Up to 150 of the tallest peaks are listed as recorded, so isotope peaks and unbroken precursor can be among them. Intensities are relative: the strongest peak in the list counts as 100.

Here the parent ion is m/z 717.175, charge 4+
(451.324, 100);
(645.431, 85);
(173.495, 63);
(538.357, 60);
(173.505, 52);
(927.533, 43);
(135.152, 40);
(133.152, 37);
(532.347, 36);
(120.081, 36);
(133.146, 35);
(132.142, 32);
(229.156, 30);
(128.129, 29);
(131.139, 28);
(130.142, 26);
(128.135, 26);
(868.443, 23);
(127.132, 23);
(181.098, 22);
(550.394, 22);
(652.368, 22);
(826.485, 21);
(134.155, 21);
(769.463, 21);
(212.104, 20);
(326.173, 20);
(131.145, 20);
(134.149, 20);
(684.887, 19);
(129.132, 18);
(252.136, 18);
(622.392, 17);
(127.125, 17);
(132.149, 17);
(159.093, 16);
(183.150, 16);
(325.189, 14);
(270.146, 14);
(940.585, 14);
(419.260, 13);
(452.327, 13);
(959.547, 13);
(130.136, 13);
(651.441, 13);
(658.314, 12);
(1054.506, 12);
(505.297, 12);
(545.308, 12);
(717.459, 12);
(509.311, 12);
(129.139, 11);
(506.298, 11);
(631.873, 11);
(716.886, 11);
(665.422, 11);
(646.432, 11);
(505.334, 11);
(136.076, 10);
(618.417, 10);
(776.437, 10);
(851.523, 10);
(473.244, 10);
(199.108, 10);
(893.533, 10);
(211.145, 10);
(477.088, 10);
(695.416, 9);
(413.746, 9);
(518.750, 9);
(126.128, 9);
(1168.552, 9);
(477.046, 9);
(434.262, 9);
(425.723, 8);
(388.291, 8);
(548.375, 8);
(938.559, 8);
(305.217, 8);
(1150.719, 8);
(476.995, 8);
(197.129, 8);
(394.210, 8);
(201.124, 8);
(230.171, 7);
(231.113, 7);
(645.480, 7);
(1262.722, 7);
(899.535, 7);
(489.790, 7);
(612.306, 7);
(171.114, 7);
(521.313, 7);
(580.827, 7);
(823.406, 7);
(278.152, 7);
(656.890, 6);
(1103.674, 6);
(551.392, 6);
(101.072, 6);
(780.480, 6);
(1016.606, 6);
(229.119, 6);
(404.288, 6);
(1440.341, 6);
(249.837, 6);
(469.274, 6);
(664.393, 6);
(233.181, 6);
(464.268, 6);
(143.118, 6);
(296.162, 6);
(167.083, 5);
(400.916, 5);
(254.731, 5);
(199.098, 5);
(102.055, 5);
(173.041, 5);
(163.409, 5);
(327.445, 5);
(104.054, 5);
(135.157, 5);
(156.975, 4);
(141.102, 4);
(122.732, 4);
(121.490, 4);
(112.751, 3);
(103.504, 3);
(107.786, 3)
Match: (tmtpro)-NILPPTPIWAPVPNLSAELSK(tmtpro)
Reliability: 0.99
Alternative assignments: none
Modified residues: a TMTpro tag on the N-terminus and a TMTpro tag on K21 | Formula: C122[13C]14H219N27[15N]4O35 | Backbone bonds with an ion: 12 of 20 | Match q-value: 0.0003 | Species: Mus musculus | Precursor neutral mass: 2864.671 Da | Order not fixed by the main ion series: P4-T6, P7-I8, W9-V12, P13-L15
Assigned peaks: 102.055 is immonium E | 126.128 is reporter ion | 127.125 is reporter ion | 127.132 is reporter ion | 128.129 is reporter ion | 128.135 is reporter ion | 129.132 is reporter ion | 129.139 is reporter ion | 130.136 is reporter ion | 130.142 is reporter ion | 131.139 is reporter ion | 131.145 is reporter ion | 132.142 is reporter ion | 132.149 is reporter ion | 133.146 is reporter ion | 133.152 is reporter ion | 134.149 is reporter ion | 134.155 is reporter ion | 135.152 is reporter ion | 135.157 is reporter ion | 159.093 is immonium W | 278.152 is int(PPT-18) | 296.162 is int(PPT) | 305.217 is intact tag | 325.189 is int(PNL) | 419.260 is b(1) | 451.324 is y(1) | 452.327 is y(1) isotope | 506.298 is int(PPTPI) | 521.313 is int(PVPNL) | 532.347 is b(2) | 538.357 is y(2) | 612.306 is int(PNLSAE) | 631.873 is y(9)^2 | 645.431 is b(3) | 646.432 is b(3) isotope | 651.441 is y(3) | 780.480 is y(4) | 851.523 is y(5) | 938.559 is y(6) | 940.585 is b(6) | 1150.719 is b(8)
Probable second peptide in the scan: (tmtpro)-EAFTDADNFGIQFPLDLDVK(tmtpro), 4+, precursor 716.63. Ions: 505.297 is b(2) | 550.394 is y(2) | 652.368 is b(3) | 665.422 is y(3) | 868.443 is b(5) | 893.533 is y(5) | 1054.506 is b(7) | 1103.674 is y(7) | 1168.552 is b(8)

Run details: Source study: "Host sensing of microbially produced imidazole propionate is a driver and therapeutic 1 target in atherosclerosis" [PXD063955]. The specimen is from Mus musculus. enzyme=trypsin. MS instrument: Orbitrap Fusion | fragmentation: HCD.